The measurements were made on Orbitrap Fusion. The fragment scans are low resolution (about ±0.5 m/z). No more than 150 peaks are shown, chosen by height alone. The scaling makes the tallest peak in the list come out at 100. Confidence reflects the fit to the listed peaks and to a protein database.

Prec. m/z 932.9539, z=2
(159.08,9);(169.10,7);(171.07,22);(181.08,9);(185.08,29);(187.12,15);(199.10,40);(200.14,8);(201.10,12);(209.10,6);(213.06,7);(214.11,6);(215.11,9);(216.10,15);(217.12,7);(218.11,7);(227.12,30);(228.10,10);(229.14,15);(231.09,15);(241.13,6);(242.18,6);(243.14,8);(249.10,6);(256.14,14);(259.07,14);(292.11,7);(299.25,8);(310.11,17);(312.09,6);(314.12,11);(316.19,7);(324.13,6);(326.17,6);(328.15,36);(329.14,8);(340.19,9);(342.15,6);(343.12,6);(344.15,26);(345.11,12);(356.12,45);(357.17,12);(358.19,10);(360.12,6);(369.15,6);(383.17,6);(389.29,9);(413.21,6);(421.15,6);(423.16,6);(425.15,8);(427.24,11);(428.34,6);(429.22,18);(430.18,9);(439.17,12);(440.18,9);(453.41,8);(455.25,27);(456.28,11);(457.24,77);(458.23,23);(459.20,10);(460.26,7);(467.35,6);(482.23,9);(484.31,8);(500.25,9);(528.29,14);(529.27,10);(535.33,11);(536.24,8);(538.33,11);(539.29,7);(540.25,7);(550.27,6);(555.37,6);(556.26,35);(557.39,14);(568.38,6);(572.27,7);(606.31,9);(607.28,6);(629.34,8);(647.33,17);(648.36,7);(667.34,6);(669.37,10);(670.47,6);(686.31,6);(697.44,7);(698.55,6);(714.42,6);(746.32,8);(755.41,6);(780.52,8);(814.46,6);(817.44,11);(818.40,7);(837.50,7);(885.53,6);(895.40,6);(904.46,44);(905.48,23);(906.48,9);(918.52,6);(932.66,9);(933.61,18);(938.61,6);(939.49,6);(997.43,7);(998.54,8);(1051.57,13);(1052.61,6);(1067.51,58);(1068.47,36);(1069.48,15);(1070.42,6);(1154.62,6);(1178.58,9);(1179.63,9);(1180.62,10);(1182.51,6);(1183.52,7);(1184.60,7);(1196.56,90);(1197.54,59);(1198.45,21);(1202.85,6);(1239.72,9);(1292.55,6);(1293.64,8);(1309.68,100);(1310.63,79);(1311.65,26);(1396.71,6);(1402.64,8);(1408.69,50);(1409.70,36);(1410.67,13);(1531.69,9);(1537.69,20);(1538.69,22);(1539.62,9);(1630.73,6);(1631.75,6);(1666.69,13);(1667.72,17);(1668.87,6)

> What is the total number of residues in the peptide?
Its length is 15 residues.

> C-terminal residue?
R (arginine).

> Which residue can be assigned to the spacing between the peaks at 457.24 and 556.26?
The difference is 99.02, which corresponds to valine (V), residue mass 99.07.

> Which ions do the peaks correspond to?
  185.08 y1 +R(+10)
  314.12 y2 +E
  500.25 y3 +W
  647.33 y4 +F
  746.32 y5 +V
  817.44 y6 +A
  904.46 y7 +S
  1067.51 y8 +Y
  1196.56 y9 +E
  1309.68 y10 +I
  1408.69 y11 +V
  1537.69 y12 +E
  1666.69 y13 +E
  199.10 b2 +TP
  328.15 b3 +E
  457.24 b4 +E
  556.26 b5 +V
  669.37 b6 +I
  482.23 y3-H2O
  629.34 y4-H2O
  1178.58 y9-H2O
  1292.55 y10-NH3
  181.08 b2-H2O
  310.11 b3-H2O
  439.17 b4-H2O
  538.33 b5-H2O
  171.07 a2
  429.22 a4
  528.29 a5
  159.08 imm(W)
  458.23 b4 M+1
  557.39 b5 M+1
  648.36 y4 M+1
  670.47 b6 M+1
  818.40 y6 M+1
  905.48 y7 M+1
  1068.47 y8 M+1
  1197.54 y9 M+1
  1310.63 y10 M+1
  1409.70 y11 M+1
  1538.69 y12 M+1

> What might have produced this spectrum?
TPEEVIEYSAVFWER(+10)
ID confidence: 99%
Other candidates: none found

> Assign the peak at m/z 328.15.
m/z 328.15 is due to b3, that is, the first 3 residues (TPE), charge 1+.

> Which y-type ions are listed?
y1, y2, y3, y4, y5, y6, y7, y8, y9, y10, y11, y12 and y13.

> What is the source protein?
SWI/SNF-related matrix-associated actin-dependent regulator of chromatin subfamily A member 5 (SMARCA5, O60264), residues 876 to 890.